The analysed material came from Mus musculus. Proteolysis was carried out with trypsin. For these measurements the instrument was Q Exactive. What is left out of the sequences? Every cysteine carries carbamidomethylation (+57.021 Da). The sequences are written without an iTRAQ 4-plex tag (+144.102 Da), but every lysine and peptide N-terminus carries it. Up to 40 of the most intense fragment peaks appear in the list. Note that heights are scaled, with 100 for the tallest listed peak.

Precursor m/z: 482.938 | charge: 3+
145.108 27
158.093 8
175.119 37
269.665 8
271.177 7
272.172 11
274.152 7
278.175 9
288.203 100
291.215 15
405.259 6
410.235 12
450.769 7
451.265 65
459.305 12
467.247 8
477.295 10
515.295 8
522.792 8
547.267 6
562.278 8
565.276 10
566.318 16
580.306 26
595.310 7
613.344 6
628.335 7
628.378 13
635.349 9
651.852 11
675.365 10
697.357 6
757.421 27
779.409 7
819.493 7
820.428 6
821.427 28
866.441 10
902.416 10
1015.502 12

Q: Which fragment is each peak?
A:
y1	175.119
y2	288.203
y6 2+	450.769
y7 2+	515.295
y8 2+	595.310
b3	547.267
b4 2+	410.235
b6 2+	522.792
b7 2+	580.306
y1-NH3	158.093
y2-NH3	271.177
int. CEK	562.278
int. KPQD	613.344
whole tag	145.108

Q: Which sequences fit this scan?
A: {"ICEKPQDIR": 0.99}